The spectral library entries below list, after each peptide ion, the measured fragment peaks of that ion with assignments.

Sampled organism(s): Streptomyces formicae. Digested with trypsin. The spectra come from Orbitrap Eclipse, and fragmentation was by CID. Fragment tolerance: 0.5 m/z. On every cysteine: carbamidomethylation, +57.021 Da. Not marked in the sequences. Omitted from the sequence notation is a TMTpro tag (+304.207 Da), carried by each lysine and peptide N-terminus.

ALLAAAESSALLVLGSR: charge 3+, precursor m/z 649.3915
#1 757.9,9999 "b13(2+)"
#2 586.4,8393 "b10-H2O(2+)"
#3 814.5,8139 "b14(2+)"
#4 815.1,5859
#5 758.4,5522
#6 708.4,5410 "b12(2+)"
#7 319.1,4558 "y3"
#8 531.3,3247 "y5"
#9 708.9,3042
#10 843.0,2705 "b15(2+)"
#11 600.4,2661
#12 432.3,2607 "y4"
#13 843.5,2384
#14 757.5,2033 "y7"
#15 637.6,1725 "y13(2+)"
#16 550.8,1399 "b9-H2O(2+)"
#17 472.8,1352 "b7(2+)"
#18 262.1,1323 "y2"
#19 644.4,1282 "y6"
#20 516.3,1139 "b8(2+)"
#21 541.8,1044
#22 301.1,846 "y3-H2O"
#23 595.3,703 "b10(2+)"
#24 408.3,698
#25 551.3,674
#26 828.5,655 "y8"
#27 887.0,612
#28 886.5,541 "b16(2+)"
#29 744.5,493 "b5"
#30 532.3,486 "y5 M+1"
#31 372.8,458
#32 915.5,450 "y9"
#33 414.2,427 "y4-H2O"
#34 320.1,427
#35 814.0,423
#36 516.8,414
#37 631.3,412
#38 1002.6,399 "y10"
#39 433.2,395 "y4 M+1"
#40 473.3,394
#41 673.5,393 "b4"
#42 542.3,384
#43 595.9,370
#44 507.3,365 "b8-H2O(2+)"
#45 513.3,337 "y5-H2O"
#46 337.2,317
#47 626.5,297 "y6-H2O"
#48 602.4,290 "b3"
#49 559.8,287 "b9(2+)"
#50 739.5,283 "y7-H2O"
#51 577.3,278
#52 254.1,226
#53 944.6,211 "b7"
#54 758.9,211
#55 749.0,201
#56 707.9,201
#57 408.7,198
#58 759.3,197
#59 829.5,185 "y8 M+1"
#60 601.2,177
#61 826.4,170
#62 627.5,161 "y6-H2O M+1"
#63 634.8,158
#64 605.3,158
Reliability: confident

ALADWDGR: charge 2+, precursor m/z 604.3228
#1 976.5,9999 "b6"
#2 675.4,7475 "b4"
#3 533.2,6318 "y4"
#4 232.1,4480 "y2"
#5 569.3,3794
#6 1047.5,1948
#7 569.7,1894
#8 1052.5,1720
#9 1046.5,1655
#10 1051.5,1272
#11 1050.6,920
#12 595.3,809 "precursor-H2O(2+)"
#13 832.5,745 "y7"
#14 934.5,734
#15 676.4,725 "b4 M+1"
#16 376.2,670 "b1"
#17 560.3,640 "b3"
#18 977.6,604
#19 1053.5,590
#20 489.3,560 "b2"
#21 1033.5,476 "b7"
#22 534.1,392 "y4 M+1"
#23 719.2,389 "y6"
#24 1048.4,373
#25 861.5,371 "b5"
#26 215.1,351 "y2-NH3"
#27 274.2,346
#28 978.4,279
#29 933.5,264
#30 534.5,258
#31 977.1,255
#32 1049.5,251
#33 578.4,247
#34 393.7,231
#35 827.5,230
#36 578.1,209
#37 583.6,205
#38 461.2,205
#39 975.4,204
#40 976.0,198
#41 674.5,196
#42 275.1,177
#43 577.5,170
#44 330.1,165
#45 451.3,148
#46 233.2,148
#47 568.8,143
#48 648.2,143
#49 348.4,140
#50 630.3,136
#51 564.5,134
#52 463.3,120
#53 674.8,117
#54 903.4,116
#55 825.8,115
#56 570.6,114
#57 593.7,114
#58 828.9,113
#59 564.9,108
#60 828.4,107
#61 594.7,104
#62 506.3,103
#63 566.4,101
#64 825.3,101
Reliability: confident

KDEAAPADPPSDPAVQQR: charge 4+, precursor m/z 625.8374
#1 703.9,9999 "b8(2+)"
#2 547.7,6015 "y10(2+)"
#3 704.4,3337
#4 548.3,2341
#5 502.1,2092
#6 562.5,2036 "b5(2+)"
#7 608.2,1482
#8 538.8,1335 "y10-H2O(2+)"
#9 616.9,1159
#10 698.4,1077 "y6"
#11 901.9,831 "b12(2+)"
#12 605.4,826 "y11(2+)"
#13 590.7,716
#14 997.5,705 "y9"
#15 539.3,673
#16 752.3,653
#17 703.3,652
#18 614.1,592
#19 646.3,587
#20 349.6,583
#21 599.5,563
#22 611.0,552
#23 598.3,526
#24 397.2,501
#25 431.2,501 "y3"
#26 699.4,467 "y6 M+1"
#27 902.4,417
#28 284.1,384
#29 860.4,381
#30 596.0,359
#31 546.9,323
#32 690.6,322
#33 691.0,313
#34 581.2,308
#35 604.8,304
#36 1094.6,301 "y10"
#37 602.3,294
#38 705.0,290
#39 607.6,289
#40 451.3,284
#41 776.2,274
#42 563.5,273
#43 499.2,268
#44 601.4,267 "y5"
#45 900.4,267 "y8"
#46 860.9,257
#47 379.1,248
#48 998.5,248 "y9 M+1"
#49 530.3,226 "y4"
#50 752.9,214
#51 901.4,212
#52 580.4,209
#53 527.1,208
#54 614.6,202
#55 689.2,202
#56 589.0,201
#57 646.8,197
#58 469.8,191
#59 595.6,185
#60 561.8,183
#61 609.3,181
#62 857.9,180
#63 526.7,179
#64 689.7,176
Reliability: confident

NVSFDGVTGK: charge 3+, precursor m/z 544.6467
#1 512.3,9999 "b7(2+)"
#2 609.4,8593 "y3"
#3 508.4,6186 "y2"
#4 509.2,5278
#5 562.8,4738 "b8(2+)"
#6 512.8,4082
#7 563.3,2129
#8 503.2,1900 "b7-H2O(2+)"
#9 610.3,1848 "y3 M+1"
#10 305.2,1782 "y3(2+)"
#11 690.9,1633
#12 538.7,1354 "precursor-H2O(3+)"
#13 451.3,1280 "y1"
#14 752.4,1256 "b4"
#15 532.6,1161
#16 515.1,1122
#17 533.0,1103
#18 924.5,1086 "b6"
#19 498.2,1051
#20 440.7,998 "y6(2+)"
#21 640.4,973
#22 462.7,926 "b6(2+)"
#23 582.3,918 "b9-H2O(2+)"
#24 518.3,900 "b2"
#25 553.8,796
#26 605.4,747 "b3"
#27 1023.6,738 "b7"
#28 587.3,732 "b3-H2O"
#29 354.8,729 "y4(2+)"
#30 503.8,659
#31 511.7,623
#32 489.3,576
#33 681.9,567
#34 509.8,546
#35 591.4,518
#36 554.2,514
#37 608.4,495
#38 498.8,461
#39 925.4,444 "b6 M+1"
#40 460.8,442
#41 437.1,437
#42 455.0,416
#43 431.7,391
#44 1005.5,346 "b7-H2O"
#45 1024.6,333 "b7 M+1"
#46 723.7,327
#47 452.4,320 "y1 M+1"
#48 373.2,283
#49 441.2,268
#50 253.1,266
#51 354.1,262
#52 753.4,261 "b4 M+1"
#53 355.4,260
#54 734.4,254 "b4-H2O"
#55 345.6,252
#56 463.3,249
#57 495.3,234
#58 374.2,226
#59 690.3,224
#60 305.7,209
#61 606.3,201 "b3 M+1"
#62 422.7,201
#63 367.7,184
#64 419.3,174 "b1"
Reliability: confident